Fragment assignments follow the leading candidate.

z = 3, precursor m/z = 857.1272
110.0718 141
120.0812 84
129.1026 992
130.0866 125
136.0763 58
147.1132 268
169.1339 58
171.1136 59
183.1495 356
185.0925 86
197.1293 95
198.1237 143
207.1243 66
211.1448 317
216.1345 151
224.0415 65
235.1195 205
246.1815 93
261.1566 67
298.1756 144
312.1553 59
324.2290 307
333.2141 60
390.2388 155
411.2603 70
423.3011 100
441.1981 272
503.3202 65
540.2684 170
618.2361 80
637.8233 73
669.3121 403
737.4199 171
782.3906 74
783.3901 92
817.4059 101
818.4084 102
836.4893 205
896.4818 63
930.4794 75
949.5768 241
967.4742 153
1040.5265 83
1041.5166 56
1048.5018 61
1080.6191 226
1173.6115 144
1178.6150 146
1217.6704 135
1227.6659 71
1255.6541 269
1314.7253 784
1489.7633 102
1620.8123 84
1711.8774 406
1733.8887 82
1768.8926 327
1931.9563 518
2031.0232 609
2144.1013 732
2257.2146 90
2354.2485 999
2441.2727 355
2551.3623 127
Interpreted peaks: 2354.2485: y21, 129.1026: y1-H2O, 1314.7253: y12, 2144.1013: y19, 2031.0232: y18, 1931.9563: y17, 1711.8774: y15, 183.1495: int(PI-CO), 2441.2727: y22, 1768.8926: y16, 211.1448: int(PI), 324.2290: int(PIL), 1255.6541: b11, 147.1132: y1, 949.5768: y9, 1080.6191: y10, 836.4893: y8, 235.1195: int(PH), 737.4199: y7, 390.2388: y4, 216.1345: b2, 298.1756: int(SPI), 198.1237: b2-H2O, 110.0718: Imm-H, 1217.6704: y11, 130.0866: y1-NH3, 1489.7633: b13, 423.3011: int(PILV), 246.1815: y2, 2257.2146: y20, 185.0925: int(SP), 1620.8123: b14, 120.0812: Imm-F, 1733.8887: b15, 1227.6659: a11, 411.2603: int(SPIL), 207.1243: int(PH-CO), 503.3202: y5, 333.2141: y3, 171.1136: int(LG), 136.0763: Imm-Y
Assignment: KSPILVYGHMEPHMIVSFLGSVK
How sure: high
Competing matches: none
Elemental formula: C119H189N29O30S2; Calculated mass: 2568.3597 Da; Intensity explained: 80%; Backbone bonds with an ion: 19 of 22; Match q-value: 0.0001; Protein: D-alanine--D-alanyl carrier protein ligase (dltA, P39581); Residues: 52-74; Taxon: Bacillus subtilis; Observed mass: 2568.360 Da; Order not fixed by the main ion series: H9-E11, S17-F18

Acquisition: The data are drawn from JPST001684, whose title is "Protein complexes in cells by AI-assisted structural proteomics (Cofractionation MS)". Taxon: Bacillus subtilis subsp. subtilis str. 168. The sample: strain: 168. The proteins had been digested by trypsin. The measurements were made on Q Exactive.